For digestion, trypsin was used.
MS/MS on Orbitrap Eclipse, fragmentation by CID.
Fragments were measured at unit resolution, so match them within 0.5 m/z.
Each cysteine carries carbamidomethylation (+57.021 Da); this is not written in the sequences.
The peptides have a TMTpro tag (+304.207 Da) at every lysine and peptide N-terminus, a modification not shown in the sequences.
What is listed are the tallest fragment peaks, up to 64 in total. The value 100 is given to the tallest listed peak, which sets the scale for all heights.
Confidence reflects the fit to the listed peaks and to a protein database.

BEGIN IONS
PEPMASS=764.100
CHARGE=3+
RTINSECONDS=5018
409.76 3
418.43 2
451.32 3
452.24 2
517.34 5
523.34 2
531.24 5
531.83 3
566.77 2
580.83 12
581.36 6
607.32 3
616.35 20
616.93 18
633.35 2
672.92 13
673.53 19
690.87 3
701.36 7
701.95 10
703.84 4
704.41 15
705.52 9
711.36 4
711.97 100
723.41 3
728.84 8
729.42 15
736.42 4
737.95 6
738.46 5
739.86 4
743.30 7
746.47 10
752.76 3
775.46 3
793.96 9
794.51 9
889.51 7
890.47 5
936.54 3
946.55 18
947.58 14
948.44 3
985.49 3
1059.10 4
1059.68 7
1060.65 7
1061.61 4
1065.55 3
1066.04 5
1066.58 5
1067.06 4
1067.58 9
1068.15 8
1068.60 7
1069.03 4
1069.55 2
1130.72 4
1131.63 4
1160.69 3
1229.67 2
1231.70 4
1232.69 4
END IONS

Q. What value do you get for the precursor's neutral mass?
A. 2289.278 Da, calculated as (m/z − 1.00728) × 3.

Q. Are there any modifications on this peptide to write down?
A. None.

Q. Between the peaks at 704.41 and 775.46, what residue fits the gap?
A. The difference is 71.05, which corresponds to alanine (A), residue mass 71.04.

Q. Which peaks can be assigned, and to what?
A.
580.83 b8++
616.35 b9++
672.92 b10++
704.41 y6
705.52 y6 M+1
775.46 y7
793.96 b13++
889.51 y8
946.55 y9
1059.68 y10
1130.72 y11
1160.69 b8
1229.67 y12
1231.70 b9

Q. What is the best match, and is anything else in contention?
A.
- DRLEGSVVAIGNAPTALFR	0.99

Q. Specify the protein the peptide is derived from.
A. Cobalt-precorrin-8x methylmutase (KY5_6083, A0A291QHB7), residues 129 to 147.

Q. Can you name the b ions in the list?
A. b8, b9, b10 and b13.

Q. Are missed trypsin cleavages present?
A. Number missed: 1, directly after R2.

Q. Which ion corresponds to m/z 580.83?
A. The ion at m/z 580.83 is b8++, corresponding to the first 8 residues (DRLEGSVV), charge 2+.